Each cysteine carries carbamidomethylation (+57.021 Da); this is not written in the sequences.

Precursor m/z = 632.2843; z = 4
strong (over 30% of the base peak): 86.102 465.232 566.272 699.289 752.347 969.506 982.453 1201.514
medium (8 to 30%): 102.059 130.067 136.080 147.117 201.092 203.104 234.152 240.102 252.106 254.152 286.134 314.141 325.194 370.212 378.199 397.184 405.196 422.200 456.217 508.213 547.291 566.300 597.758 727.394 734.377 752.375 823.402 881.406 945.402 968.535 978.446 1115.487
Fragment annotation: 378.199 [y4], 465.232 [y5], 566.272 [y6], 597.758 [y11-18(2+)], 752.347 [y7], 881.406 [y8], 945.402 [b8], 982.453 [y9], 1201.514 [b11]
Rank 1: VEHNQSYSQAGITETEWTSGSSK, strong, 90%
Modified residues: none; Formula: C106H160N30O42; Calculated mass: 2525.1306 Da; Precursor error: -8.9 ppm; Matched intensity: 37%; Bonds covered: 8 of 22; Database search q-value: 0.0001; Protein match: Lamina-associated polypeptide 2, isoforms beta/gamma (TMPO, P42167); Organism: Homo sapiens; Observed mass: 2525.108 Da; Order taken from the database: V1-S8, Q9-G11, I12-E14, G20-K23

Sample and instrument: The sample was taken from Homo sapiens. The sample: strain: induced pluripotent stem cell line 606A1, passage 46; material: cell lysate. The peptides result from digestion with trypsin. Source instrument: TripleTOF 5600.